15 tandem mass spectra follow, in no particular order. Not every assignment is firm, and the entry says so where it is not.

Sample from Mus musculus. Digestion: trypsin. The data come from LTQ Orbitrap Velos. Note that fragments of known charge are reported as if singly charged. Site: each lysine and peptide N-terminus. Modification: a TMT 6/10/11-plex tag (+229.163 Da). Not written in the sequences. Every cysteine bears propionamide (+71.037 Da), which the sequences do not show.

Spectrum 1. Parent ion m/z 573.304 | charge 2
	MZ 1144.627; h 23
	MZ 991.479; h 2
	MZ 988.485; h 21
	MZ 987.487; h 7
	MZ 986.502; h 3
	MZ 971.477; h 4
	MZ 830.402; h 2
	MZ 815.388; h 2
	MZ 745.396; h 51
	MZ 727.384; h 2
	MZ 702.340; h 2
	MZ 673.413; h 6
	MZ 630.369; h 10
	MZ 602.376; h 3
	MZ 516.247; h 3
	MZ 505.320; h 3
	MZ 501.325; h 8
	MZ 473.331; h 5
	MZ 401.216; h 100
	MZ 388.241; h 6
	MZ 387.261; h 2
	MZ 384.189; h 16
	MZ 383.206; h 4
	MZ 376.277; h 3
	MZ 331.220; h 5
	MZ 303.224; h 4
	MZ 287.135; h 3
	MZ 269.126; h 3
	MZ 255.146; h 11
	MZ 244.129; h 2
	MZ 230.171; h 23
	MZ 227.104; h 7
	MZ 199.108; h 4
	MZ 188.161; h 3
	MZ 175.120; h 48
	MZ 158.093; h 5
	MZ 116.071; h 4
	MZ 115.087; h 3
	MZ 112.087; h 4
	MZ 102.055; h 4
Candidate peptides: {"TGLEDPER": 0.99}
Mods: only the fixed ones | Formula: C45[13C]4H81N12[15N]O18 | Theoretical neutral mass: 1144.5927 Da | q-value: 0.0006 | Source protein: Myosin-10 (Myh10, Q61879) | Observed mass: 1144.593 Da
Annotated peaks: 102.06 -> immonium E | 112.09 -> immonium R-17 | 158.09 -> y1-17 | 175.12 -> y1 | 199.11 -> internal-PE-28 | 227.10 -> internal-PE | 230.17 -> intact tag | 287.14 -> y2-17 | 303.22 -> a1 | 331.22 -> b1 | 383.21 -> y3-18 | 384.19 -> y3-17 | 388.24 -> b2 | 401.22 -> y3 | 473.33 -> a3 | 501.33 -> b3 | 516.25 -> y4 | 602.38 -> a4 | 630.37 -> b4 | 727.38 -> b5-18 | 745.40 -> b5 | 815.39 -> y7

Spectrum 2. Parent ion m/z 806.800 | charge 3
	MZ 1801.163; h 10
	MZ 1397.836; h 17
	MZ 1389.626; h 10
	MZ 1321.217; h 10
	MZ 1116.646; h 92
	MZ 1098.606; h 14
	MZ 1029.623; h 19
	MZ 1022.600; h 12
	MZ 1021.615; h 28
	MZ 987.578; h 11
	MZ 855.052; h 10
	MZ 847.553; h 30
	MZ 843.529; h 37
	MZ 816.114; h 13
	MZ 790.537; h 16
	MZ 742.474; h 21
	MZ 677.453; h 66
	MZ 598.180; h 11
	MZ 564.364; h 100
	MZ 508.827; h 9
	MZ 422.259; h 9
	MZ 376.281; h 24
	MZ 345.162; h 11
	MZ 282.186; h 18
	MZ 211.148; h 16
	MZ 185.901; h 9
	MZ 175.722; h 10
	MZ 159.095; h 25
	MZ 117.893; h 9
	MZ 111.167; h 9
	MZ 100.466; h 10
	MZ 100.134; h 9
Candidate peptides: {"IGVGSVTWSPLACGLITSK": 0.90}
Mods: only the fixed ones | Formula: C104[13C]8H186N24[15N]2O30S | Theoretical neutral mass: 2417.3758 Da | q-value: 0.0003 | Source protein: Voltage-gated potassium channel subunit beta-3 (Kcnab3, P97382) | Observed mass: 2417.378 Da
Annotated peaks: 159.10 -> immonium W | 211.15 -> internal-PL | 282.19 -> internal-PLA | 345.16 -> internal-CGL | 376.28 -> y1 | 564.36 -> y3 | 677.45 -> y4 | 742.47 -> b6 | 790.54 -> y5 | 843.53 -> b7 | 847.55 -> y6 | 1021.62 -> y7 | 1029.62 -> b8 | 1116.65 -> b9 | 1397.84 -> b12

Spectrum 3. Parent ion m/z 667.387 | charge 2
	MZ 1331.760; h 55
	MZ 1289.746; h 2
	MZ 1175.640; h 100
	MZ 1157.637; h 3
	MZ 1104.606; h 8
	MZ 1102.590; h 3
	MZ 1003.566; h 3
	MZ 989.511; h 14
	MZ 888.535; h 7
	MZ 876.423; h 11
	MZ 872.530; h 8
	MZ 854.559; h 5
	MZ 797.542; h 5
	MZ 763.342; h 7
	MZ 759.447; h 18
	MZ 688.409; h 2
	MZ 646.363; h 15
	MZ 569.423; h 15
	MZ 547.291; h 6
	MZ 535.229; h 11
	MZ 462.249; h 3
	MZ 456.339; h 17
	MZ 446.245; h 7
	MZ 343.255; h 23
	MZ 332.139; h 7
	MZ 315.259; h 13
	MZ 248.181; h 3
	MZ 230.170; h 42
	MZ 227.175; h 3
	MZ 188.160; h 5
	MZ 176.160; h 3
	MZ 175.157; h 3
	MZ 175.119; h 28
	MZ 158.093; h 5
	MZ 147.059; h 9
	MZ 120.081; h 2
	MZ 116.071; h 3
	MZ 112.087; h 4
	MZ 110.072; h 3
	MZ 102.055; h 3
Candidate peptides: {"TDTVIILCR": 0.99}
Mods: only the fixed ones | Formula: C55[13C]4H105N14[15N]O17S | Theoretical neutral mass: 1332.7638 Da | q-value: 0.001 | Source protein: Calcyclin-binding protein (Cacybp, Q9CXW3) | Observed mass: 1332.759 Da
Annotated peaks: 112.09 -> immonium R-17 | 158.09 -> y1-17 | 175.12 -> y1 | 230.17 -> intact tag | 332.14 -> y2-17 | 446.25 -> b2 | 462.25 -> y3 | 547.29 -> b3 | 646.36 -> b4 | 759.45 -> b5 | 872.53 -> b6 | 888.54 -> y7 | 1003.57 -> y8

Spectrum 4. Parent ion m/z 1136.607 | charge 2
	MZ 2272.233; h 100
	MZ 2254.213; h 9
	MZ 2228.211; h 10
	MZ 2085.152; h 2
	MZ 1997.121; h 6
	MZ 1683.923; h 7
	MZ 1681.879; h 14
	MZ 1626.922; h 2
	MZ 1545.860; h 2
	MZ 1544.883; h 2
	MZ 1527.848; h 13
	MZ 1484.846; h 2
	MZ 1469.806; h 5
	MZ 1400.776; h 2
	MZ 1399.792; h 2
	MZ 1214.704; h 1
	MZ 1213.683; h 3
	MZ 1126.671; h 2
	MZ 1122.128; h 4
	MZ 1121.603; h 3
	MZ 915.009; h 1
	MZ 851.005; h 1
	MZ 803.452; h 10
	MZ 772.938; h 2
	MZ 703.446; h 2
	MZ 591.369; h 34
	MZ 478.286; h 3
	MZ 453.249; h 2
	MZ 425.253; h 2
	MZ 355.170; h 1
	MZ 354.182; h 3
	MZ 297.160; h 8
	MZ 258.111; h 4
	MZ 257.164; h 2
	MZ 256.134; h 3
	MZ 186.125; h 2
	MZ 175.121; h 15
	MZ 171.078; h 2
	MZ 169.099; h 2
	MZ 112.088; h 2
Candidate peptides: {"FTIGMGELAFQEQLRFR": 0.55}
Observed mass: 2271.199 Da
Annotated peaks: 112.09 -> immonium R-17 | 175.12 -> y1 | 478.29 -> b2 | 591.37 -> b3 | 1681.88 -> b13

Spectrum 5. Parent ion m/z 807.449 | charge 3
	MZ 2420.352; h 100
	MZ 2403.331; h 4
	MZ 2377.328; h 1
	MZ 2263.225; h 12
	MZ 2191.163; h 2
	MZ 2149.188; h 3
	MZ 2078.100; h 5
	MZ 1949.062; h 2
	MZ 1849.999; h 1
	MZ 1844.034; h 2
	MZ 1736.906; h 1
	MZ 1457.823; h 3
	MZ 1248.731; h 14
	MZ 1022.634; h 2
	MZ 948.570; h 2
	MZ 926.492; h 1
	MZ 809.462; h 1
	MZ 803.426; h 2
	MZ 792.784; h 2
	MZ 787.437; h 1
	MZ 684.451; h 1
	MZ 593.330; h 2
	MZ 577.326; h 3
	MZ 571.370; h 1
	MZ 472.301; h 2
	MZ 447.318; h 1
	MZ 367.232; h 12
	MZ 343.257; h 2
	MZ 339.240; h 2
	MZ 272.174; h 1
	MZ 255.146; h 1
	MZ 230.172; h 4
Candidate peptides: {"IEVLYTPTAMIRPEPAHPR": 0.90}
Mods: only the fixed ones | Formula: C107[13C]4H179N28[15N]O29S | Theoretical neutral mass: 2419.3249 Da | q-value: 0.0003 | Source protein: Cell adhesion molecule 3 (Cadm3, Q99N28) | Observed mass: 2419.325 Da
Annotated peaks: 230.17 -> intact tag | 255.15 -> y2-17 | 272.17 -> y2 | 343.26 -> b1 | 472.30 -> b2 | 571.37 -> b3 | 577.33 -> y5 | 593.33 -> y10-18(2+) | 684.45 -> b4 | 803.43 -> y7 | 948.57 -> b6 | 1736.91 -> y15 | 1844.03 -> b14 | 1850.00 -> y16 | 1949.06 -> y17 | 2078.10 -> y18 | 2149.19 -> b17 | 2420.35 -> precursor

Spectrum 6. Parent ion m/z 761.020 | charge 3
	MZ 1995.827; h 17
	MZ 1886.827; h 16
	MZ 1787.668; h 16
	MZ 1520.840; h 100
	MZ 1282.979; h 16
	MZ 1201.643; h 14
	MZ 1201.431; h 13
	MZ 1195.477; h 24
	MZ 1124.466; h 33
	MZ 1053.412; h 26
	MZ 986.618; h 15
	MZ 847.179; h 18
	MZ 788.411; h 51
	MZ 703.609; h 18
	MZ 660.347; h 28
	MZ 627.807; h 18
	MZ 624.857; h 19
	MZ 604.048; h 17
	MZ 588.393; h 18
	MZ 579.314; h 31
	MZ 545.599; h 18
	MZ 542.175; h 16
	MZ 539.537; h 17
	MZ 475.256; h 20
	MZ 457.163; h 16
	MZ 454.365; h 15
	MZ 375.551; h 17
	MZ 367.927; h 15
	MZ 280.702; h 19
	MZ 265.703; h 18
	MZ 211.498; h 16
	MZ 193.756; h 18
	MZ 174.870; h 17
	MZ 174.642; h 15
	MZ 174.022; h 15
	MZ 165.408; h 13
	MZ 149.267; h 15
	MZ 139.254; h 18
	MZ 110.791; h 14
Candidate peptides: {"SGTGQQLGQAAEESNCCAR": 0.90}
Mods: only the fixed ones | Formula: C86[13C]4H150N29[15N]O35S2 | Theoretical neutral mass: 2280.0426 Da | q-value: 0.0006 | Source protein: Phospholipid scramblase 3 (Plscr3, Q9JIZ9) | Observed mass: 2280.038 Da
Annotated peaks: 660.35 -> b5 | 788.41 -> b6 | 1053.41 -> y8 | 1124.47 -> y9 | 1195.48 -> y10

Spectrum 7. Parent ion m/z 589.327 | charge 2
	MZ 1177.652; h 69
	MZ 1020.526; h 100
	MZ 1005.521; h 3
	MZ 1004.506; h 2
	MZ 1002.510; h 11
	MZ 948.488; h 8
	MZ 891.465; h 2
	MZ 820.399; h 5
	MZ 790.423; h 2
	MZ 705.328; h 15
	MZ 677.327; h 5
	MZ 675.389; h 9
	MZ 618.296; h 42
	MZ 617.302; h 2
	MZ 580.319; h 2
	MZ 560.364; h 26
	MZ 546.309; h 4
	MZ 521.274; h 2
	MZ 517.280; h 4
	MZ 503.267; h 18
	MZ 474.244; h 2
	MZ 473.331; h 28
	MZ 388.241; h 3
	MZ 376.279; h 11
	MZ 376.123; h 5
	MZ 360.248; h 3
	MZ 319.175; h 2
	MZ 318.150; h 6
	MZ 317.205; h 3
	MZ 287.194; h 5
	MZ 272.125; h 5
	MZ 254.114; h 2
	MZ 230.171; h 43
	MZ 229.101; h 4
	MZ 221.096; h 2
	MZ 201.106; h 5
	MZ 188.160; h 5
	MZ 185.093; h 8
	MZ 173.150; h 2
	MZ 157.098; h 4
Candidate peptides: {"GTDDSPK": 0.99}
Mods: only the fixed ones | Formula: C44[13C]8H86N10[15N]2O18 | Theoretical neutral mass: 1176.6392 Da | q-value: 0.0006 | Observed mass: 1176.639 Da
Annotated peaks: 230.17 -> intact tag | 287.19 -> b1 | 360.25 -> a2 | 376.28 -> y1 | 388.24 -> b2 | 473.33 -> y2 | 503.27 -> b3 | 560.36 -> y3 | 580.32 -> precursor-18(2+) | 618.30 -> b4 | 675.39 -> y4 | 705.33 -> b5 | 790.42 -> y5 | 891.47 -> y6 | 1177.65 -> precursor

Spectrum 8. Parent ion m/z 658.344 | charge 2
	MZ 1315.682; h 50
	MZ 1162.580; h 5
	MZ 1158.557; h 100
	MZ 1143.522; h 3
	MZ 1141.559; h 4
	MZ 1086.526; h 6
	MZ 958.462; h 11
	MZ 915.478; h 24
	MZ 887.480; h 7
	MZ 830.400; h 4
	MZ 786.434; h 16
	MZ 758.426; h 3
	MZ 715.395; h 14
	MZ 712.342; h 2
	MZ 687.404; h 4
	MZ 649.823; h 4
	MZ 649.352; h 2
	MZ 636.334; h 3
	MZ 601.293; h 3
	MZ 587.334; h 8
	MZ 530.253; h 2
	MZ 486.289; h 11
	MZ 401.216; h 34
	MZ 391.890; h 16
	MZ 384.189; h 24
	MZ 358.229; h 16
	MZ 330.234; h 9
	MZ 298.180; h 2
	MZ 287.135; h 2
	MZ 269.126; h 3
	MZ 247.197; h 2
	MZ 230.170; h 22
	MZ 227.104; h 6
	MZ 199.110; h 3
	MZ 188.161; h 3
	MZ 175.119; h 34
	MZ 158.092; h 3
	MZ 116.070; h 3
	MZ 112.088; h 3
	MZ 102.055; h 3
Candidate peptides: {"QQTQAEPER": 0.99}
Mods: only the fixed ones | Formula: C51[13C]4H91N16[15N]O20 | Theoretical neutral mass: 1314.6731 Da | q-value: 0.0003 | Source protein: Autophagy-related protein 9A (Atg9a, Q68FE2) | Observed mass: 1314.673 Da
Annotated peaks: 102.06 -> immonium E | 112.09 -> immonium R-17 | 158.09 -> y1-17 | 175.12 -> y1 | 199.11 -> internal-EP-28 | 227.10 -> internal-EP | 230.17 -> intact tag | 287.14 -> y2-17 | 330.23 -> a1 | 358.23 -> b1 | 384.19 -> y3-17 | 401.22 -> y3 | 486.29 -> b2 | 530.25 -> y4 | 587.33 -> b3 | 601.29 -> y5 | 649.82 -> precursor-17(2+) | 687.40 -> a4 | 715.40 -> b4 | 786.43 -> b5 | 830.40 -> y7 | 887.48 -> a6 | 915.48 -> b6 | 958.46 -> y8 | 1141.56 -> b8 | 1315.68 -> precursor

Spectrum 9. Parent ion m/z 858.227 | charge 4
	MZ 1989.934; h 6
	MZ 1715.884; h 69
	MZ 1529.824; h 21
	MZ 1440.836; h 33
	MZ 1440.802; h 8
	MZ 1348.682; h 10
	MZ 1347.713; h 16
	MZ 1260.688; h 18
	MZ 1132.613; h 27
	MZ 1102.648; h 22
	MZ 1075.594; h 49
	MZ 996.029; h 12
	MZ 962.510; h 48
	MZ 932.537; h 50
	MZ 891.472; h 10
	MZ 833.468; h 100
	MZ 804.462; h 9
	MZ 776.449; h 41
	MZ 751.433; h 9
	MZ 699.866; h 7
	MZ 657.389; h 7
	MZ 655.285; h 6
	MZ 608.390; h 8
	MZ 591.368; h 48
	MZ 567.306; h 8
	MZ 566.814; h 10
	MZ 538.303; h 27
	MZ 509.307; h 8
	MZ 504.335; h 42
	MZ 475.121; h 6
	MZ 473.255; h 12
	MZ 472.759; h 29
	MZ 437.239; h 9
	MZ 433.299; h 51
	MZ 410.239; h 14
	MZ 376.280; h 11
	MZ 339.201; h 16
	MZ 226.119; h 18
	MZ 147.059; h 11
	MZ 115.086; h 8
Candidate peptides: {"LQDAFSALGQSCLLELPQIAVVGGQSAGK": 0.99}
Mods: only the fixed ones | Formula: C146[13C]8H255N37[15N]2O46S | Theoretical neutral mass: 3428.8743 Da | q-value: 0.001 | Source protein: Dynamin-3 (Dnm3, Q8BZ98) | Observed mass: 3428.879 Da
Annotated peaks: 226.12 -> internal-PQ | 339.20 -> internal-LPQ | 376.28 -> y1 | 410.24 -> internal-PQIA | 433.30 -> y2 | 504.34 -> y3 | 509.31 -> internal-PQIAV | 591.37 -> y4 | 657.39 -> b4 | 776.45 -> y6 | 833.47 -> y7 | 891.47 -> b6 | 932.54 -> y8 | 962.51 -> b7 | 1075.59 -> b8 | 1102.65 -> y10 | 1132.61 -> b9 | 1260.69 -> b10 | 1347.71 -> b11 | 1440.84 -> y13

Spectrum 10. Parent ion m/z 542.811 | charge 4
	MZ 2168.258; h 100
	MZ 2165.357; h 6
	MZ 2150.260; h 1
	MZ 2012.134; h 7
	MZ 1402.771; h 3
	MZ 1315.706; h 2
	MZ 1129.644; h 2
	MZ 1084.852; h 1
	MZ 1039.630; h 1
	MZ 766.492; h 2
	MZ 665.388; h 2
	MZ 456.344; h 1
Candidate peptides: {"IIPGSRADFSEAYKR": 0.90}
Mods: only the fixed ones | Formula: C92[13C]8H160N24[15N]2O27 | Theoretical neutral mass: 2167.2155 Da | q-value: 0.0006 | Source protein: 2',3'-cyclic-nucleotide 3'-phosphodiesterase (Cnp, P16330) | Observed mass: 2167.215 Da
Annotated peaks: 456.34 -> b2 | 665.39 -> b14(3+) | 766.49 -> y4 | 1039.63 -> b8 | 1129.64 -> y7 | 1315.71 -> y9 | 1402.77 -> b11 | 2168.26 -> precursor

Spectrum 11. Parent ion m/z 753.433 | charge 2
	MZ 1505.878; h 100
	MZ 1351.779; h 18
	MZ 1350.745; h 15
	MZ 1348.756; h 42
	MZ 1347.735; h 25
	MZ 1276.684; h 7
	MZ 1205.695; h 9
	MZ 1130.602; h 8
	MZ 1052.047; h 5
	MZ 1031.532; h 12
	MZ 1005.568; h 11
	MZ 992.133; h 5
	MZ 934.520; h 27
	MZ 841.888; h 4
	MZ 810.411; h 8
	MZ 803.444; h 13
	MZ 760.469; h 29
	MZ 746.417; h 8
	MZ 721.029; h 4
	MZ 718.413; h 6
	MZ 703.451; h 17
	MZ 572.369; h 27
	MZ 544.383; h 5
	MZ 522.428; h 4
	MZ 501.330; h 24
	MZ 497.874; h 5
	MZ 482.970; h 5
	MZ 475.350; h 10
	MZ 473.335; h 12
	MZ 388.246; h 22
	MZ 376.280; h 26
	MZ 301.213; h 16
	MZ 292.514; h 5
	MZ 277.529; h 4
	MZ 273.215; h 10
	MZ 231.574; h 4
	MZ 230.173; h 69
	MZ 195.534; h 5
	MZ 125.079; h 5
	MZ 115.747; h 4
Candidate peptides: {"ASLACGPMVK": 0.99}
Mods: only the fixed ones | Formula: C60[13C]8H118N14[15N]2O17S2 | Theoretical neutral mass: 1504.8511 Da | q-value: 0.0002 | Source protein: Cytoplasmic dynein 1 heavy chain 1 (Dync1h1, Q9JHU4) | Observed mass: 1504.851 Da
Annotated peaks: 230.17 -> intact tag | 273.22 -> a1 | 301.21 -> b1 | 376.28 -> y1 | 388.25 -> b2 | 473.34 -> a3 | 475.35 -> y2 | 501.33 -> b3 | 572.37 -> b4 | 703.45 -> y4 | 746.42 -> b5 | 760.47 -> y5 | 803.44 -> b6 | 934.52 -> y6 | 1005.57 -> y7 | 1031.53 -> b8 | 1130.60 -> b9 | 1505.88 -> precursor

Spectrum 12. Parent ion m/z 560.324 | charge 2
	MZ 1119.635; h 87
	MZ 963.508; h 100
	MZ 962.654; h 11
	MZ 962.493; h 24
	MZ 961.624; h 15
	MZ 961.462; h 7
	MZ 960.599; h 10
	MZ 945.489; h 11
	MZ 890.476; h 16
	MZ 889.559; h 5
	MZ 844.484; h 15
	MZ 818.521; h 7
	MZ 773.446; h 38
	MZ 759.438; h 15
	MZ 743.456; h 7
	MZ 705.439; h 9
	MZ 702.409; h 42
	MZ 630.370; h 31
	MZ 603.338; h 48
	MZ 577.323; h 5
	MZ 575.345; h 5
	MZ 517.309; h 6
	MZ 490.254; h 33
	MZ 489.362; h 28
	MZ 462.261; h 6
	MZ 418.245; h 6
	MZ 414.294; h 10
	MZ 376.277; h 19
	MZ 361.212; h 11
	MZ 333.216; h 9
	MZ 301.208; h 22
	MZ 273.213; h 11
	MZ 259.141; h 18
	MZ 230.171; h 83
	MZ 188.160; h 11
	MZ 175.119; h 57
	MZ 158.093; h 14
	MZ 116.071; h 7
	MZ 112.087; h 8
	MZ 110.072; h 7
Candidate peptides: {"MELVAATR": 0.99}
Mods: only the fixed ones | Formula: C45[13C]4H87N12[15N]O14S | Theoretical neutral mass: 1118.6321 Da | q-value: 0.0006 | Source protein: Protein tweety homolog 1 (Ttyh1, Q9D3A9) | Observed mass: 1118.633 Da
Annotated peaks: 112.09 -> immonium R-17 | 158.09 -> y1-17 | 175.12 -> y1 | 230.17 -> intact tag | 259.14 -> y2-17 | 333.22 -> a1 | 361.21 -> b1 | 418.25 -> y4 | 462.26 -> a2 | 490.25 -> b2 | 517.31 -> y5 | 575.35 -> a3 | 603.34 -> b3 | 702.41 -> b4 | 759.44 -> y7 | 773.45 -> b5 | 844.48 -> b6 | 1119.64 -> precursor

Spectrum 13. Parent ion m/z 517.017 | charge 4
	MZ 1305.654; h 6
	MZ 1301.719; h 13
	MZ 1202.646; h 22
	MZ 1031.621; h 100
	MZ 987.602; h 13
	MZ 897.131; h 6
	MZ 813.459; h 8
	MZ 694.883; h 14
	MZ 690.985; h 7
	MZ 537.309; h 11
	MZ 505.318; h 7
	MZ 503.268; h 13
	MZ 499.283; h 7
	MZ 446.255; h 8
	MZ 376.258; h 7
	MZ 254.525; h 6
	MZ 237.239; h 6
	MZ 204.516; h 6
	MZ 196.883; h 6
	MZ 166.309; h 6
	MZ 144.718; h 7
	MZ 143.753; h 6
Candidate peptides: {"SADCSVEEEPWKR": 0.90}
Mods: only the fixed ones | Formula: C83[13C]8H143N21[15N]2O29S | Theoretical neutral mass: 2064.0352 Da | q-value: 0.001 | Source protein: Excitatory amino acid transporter 2 (Slc1a2, P43006) | Observed mass: 2064.039 Da
Annotated peaks: 503.27 -> b3 | 537.31 -> y6(2+) | 694.88 -> y9(2+) | 1202.65 -> y7 | 1301.72 -> y8

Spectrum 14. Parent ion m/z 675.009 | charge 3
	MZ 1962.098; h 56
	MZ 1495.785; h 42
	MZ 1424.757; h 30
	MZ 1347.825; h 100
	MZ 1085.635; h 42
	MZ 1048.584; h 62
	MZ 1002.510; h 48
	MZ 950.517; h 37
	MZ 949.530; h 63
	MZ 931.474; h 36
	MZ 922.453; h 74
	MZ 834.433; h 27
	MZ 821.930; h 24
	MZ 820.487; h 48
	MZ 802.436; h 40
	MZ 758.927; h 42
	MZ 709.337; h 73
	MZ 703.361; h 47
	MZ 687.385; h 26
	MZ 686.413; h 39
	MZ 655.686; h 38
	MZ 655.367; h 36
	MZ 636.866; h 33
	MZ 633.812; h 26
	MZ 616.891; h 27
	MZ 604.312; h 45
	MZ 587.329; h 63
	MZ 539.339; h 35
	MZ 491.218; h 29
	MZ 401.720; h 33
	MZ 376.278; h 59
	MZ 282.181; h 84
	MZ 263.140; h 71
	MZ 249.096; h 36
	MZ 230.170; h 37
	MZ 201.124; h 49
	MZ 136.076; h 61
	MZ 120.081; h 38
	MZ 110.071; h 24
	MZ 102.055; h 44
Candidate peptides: {"LCEGVEAVNVCVSSSR": 0.90}
Mods: only the fixed ones | Formula: C80[13C]4H144N23[15N]O29S2 | Theoretical neutral mass: 2022.0077 Da | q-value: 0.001 | Observed mass: 2022.005 Da
Annotated peaks: 102.06 -> immonium E | 230.17 -> intact tag | 703.36 -> b4 | 709.34 -> y6 | 802.44 -> b5 | 922.45 -> y8 | 931.47 -> b6 | 1002.51 -> b7

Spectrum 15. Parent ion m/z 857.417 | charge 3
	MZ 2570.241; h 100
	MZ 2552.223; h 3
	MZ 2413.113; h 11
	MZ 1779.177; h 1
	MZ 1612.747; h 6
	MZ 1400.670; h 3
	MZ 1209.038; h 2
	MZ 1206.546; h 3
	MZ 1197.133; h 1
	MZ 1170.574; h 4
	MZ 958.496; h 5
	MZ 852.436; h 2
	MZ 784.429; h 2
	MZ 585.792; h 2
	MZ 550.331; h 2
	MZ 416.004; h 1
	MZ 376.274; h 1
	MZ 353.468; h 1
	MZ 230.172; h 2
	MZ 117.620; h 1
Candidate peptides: {"AEGEREGEGGAGAPDSSSFSSK": 0.90}
Mods: only the fixed ones | Formula: C100[13C]8H170N28[15N]2O42 | Theoretical neutral mass: 2569.2298 Da | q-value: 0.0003 | Source protein: Microtubule-associated protein 1A (Map1a, Q9QYR6) | Observed mass: 2569.229 Da
Annotated peaks: 376.27 -> y1 | 550.33 -> y3 | 585.79 -> y9(2+) | 784.43 -> y5 | 958.50 -> b7 | 1170.57 -> y9 | 1400.67 -> b13 | 1612.75 -> b15